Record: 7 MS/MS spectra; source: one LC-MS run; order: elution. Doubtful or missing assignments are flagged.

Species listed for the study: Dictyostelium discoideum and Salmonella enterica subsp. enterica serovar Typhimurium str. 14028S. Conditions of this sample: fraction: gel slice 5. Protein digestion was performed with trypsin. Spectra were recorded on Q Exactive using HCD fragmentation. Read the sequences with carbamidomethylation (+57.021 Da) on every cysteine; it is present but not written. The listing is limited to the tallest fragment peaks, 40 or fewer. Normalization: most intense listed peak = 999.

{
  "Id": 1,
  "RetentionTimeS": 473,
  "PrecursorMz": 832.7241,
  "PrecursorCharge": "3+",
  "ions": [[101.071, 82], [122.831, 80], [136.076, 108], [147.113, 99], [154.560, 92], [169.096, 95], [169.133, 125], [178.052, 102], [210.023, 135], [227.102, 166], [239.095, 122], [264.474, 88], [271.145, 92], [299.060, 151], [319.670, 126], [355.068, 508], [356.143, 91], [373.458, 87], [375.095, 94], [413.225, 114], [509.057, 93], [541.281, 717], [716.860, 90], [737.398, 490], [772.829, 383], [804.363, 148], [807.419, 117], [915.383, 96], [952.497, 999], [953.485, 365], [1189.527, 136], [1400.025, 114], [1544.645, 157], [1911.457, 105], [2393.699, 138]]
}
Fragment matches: 147.113 -> y1; 804.363 -> y6; 1189.527 -> y9; 1544.645 -> y12; 772.829 -> y12^2+; 413.225 -> b3; 541.281 -> b4; 271.145 -> b4^2+; 319.670 -> b5^2+; 737.398 -> b6; 952.497 -> b8; 915.383 -> y7-NH3; 807.419 -> b7-NH3; 227.102 -> int. PE; 356.143 -> int. PEE; 101.071 -> Imm-Q
First choice: RQQQPVSQPEEEQQQQE(me)EEK (less likely, 10%) or RQQQPVSQPEEEQQQQEE(me)EK (less likely, 10%) or RQQQPVSQPEEEQQQQEEE(me)K (less likely, 10%)
The site of the modification is ambiguous.
Measured neutral mass: 2495.150 Da

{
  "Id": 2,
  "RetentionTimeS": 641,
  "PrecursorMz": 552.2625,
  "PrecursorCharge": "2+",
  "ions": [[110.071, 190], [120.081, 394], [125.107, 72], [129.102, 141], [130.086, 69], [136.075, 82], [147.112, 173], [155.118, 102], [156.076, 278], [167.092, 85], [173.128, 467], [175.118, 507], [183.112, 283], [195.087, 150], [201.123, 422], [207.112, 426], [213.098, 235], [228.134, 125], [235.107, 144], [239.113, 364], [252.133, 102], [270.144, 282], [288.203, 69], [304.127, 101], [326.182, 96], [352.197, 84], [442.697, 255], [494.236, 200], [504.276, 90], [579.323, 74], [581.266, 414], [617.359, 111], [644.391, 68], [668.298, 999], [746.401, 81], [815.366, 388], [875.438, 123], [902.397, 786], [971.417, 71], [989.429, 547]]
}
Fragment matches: 175.118 -> y1; 494.236 -> y4; 581.266 -> y5; 668.298 -> y6; 815.366 -> y7; 902.397 -> y8; 989.429 -> y9; 201.123 -> b2; 442.697 -> y8-H2O^2+; 971.417 -> y9-H2O; 183.112 -> b2-H2O; 270.144 -> b3-H2O; 173.128 -> a2; 207.112 -> int. SF-CO; 235.107 -> int. SF; 120.081 -> Imm-F
First choice: LSSFSSGFDR via the M+1 peak (almost certain, 99%)
Share of listed intensity explained: 68%; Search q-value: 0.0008; Measured neutral mass: 1102.510 Da (M+1 peak)

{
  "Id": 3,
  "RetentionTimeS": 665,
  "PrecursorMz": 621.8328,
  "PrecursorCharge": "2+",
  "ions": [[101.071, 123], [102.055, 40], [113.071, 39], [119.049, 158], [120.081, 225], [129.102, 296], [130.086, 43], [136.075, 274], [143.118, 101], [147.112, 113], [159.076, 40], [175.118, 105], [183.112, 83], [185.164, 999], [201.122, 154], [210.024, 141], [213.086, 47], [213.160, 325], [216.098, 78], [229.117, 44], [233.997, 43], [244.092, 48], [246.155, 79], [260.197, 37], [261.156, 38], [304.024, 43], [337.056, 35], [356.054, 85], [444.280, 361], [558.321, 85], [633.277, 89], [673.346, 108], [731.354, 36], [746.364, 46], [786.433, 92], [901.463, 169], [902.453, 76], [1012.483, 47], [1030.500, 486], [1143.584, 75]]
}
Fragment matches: 147.112 -> y1; 260.197 -> y2; 444.280 -> y4; 558.321 -> y5; 673.346 -> y6; 786.433 -> y7; 901.463 -> y8; 1030.500 -> y9; 1143.584 -> y10; 213.160 -> b2; 129.102 -> y1-H2O; 130.086 -> y1-NH3; 1012.483 -> y9-H2O; 185.164 -> a2; 183.112 -> int. SL-H2O; 201.122 -> int. SL; 229.117 -> int. DL; 102.055 -> Imm-E
First choice: VIEDLN(deam)NPSLK (highly likely, 90%) or VIEDLNN(deam)PSLK (less likely, 5%)
The site of the modification is ambiguous.
Share of listed intensity explained: 65%; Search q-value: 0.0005; Measured neutral mass: 1241.651 Da

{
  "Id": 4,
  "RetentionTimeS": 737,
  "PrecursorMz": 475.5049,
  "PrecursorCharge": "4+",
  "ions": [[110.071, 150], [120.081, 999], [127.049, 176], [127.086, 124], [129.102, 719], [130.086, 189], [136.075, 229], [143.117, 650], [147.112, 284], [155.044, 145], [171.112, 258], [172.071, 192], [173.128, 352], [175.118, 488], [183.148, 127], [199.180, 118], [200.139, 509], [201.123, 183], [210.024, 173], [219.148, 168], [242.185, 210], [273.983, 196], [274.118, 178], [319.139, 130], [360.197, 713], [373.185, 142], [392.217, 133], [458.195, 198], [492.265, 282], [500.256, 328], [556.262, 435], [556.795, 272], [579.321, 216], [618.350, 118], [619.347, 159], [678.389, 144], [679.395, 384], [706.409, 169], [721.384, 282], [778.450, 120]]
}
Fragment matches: 175.118 -> y1; 556.262 -> y4; 392.217 -> y6^2+; 500.256 -> y8^2+; 556.795 -> y9^2+; 172.071 -> b2; 319.139 -> b3; 492.265 -> y4-CH4SO; 155.044 -> b2-NH3; 110.071 -> Imm-H; 120.081 -> Imm-F
First choice: GNFVGPTILTDVKPHM(ox)R via the M+1 peak (highly likely, 90%)
Share of listed intensity explained: 32%; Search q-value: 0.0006; Measured neutral mass: 1897.990 Da (M+1 peak)

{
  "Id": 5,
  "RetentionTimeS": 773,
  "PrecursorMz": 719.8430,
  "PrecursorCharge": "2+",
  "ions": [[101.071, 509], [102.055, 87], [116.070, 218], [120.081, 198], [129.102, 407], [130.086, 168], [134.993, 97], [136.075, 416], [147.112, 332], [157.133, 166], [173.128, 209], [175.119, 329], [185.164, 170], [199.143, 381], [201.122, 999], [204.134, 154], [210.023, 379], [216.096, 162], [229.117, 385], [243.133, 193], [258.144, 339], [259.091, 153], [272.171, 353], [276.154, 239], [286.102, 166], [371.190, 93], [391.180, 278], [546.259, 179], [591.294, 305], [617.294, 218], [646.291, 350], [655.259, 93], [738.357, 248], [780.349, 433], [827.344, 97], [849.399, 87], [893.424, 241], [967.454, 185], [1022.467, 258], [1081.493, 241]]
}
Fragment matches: 147.112 -> y1; 276.154 -> y2; 391.180 -> y3; 591.294 -> y5; 738.357 -> y6; 229.117 -> b2; 129.102 -> y1-H2O; 130.086 -> y1-NH3; 258.144 -> y2-H2O; 849.399 -> y7-NH3; 201.122 -> a2; 101.071 -> Imm-Q; 102.055 -> Imm-E; 120.081 -> Imm-F
First choice: DLQNTQFSIDEK via the M+1 peak (more likely than not, 75%) or DLQ(deam)NTQFSIDEK (less likely, 10%)
Either deamidation, or the instrument picked a heavier isotope.
Measured neutral mass: 1437.671 Da (M+1 peak)

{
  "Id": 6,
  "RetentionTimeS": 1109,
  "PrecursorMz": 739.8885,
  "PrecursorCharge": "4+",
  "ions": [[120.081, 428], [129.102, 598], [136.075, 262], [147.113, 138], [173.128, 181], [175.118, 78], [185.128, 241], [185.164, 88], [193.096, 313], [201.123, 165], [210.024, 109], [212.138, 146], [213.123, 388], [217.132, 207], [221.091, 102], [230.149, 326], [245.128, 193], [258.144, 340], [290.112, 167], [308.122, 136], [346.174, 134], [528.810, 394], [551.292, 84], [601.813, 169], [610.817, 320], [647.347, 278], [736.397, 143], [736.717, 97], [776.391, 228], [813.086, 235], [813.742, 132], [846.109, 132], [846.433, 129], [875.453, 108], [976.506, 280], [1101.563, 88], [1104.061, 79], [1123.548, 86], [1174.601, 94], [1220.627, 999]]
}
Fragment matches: 147.113 -> y1; 528.810 -> y10^2+; 736.397 -> y20^3+; 813.086 -> y22^3+; 846.109 -> y23^3+; 221.091 -> b2; 308.122 -> b3; 129.102 -> y1-H2O; 290.112 -> b3-H2O; 193.096 -> a2; 136.075 -> Imm-Y
First choice: GYSLVTEGTDNHLVLWDLRPQGITGSK (highly likely, 90%)
Share of listed intensity explained: 30%; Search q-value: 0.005; Measured neutral mass: 2955.525 Da

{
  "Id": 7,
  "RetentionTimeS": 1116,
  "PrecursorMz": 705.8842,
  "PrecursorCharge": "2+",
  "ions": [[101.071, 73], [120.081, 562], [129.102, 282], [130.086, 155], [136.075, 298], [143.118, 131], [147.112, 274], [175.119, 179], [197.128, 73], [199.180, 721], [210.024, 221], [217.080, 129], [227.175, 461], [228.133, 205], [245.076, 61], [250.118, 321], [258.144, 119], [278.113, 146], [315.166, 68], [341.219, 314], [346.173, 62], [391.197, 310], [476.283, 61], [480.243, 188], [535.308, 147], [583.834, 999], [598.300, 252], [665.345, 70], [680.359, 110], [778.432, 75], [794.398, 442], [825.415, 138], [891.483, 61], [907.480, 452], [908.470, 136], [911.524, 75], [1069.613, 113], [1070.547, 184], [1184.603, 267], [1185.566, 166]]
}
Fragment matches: 147.112 -> y1; 480.243 -> y4; 680.359 -> y6; 794.398 -> y7; 907.480 -> y8; 1070.547 -> y9; 1184.603 -> y10; 227.175 -> b2; 341.219 -> b3; 129.102 -> y1-H2O; 130.086 -> y1-NH3; 391.197 -> y3-H2O; 199.180 -> a2; 228.133 -> int. LN; 250.118 -> int. NY-CO; 278.113 -> int. NY; 315.166 -> int. INS; 120.081 -> Imm-F; 136.075 -> Imm-Y
First choice: LLNYINSIAS(fo)FK (highly likely, 85%)
Share of listed intensity explained: 63%; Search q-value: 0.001; Measured neutral mass: 1409.754 Da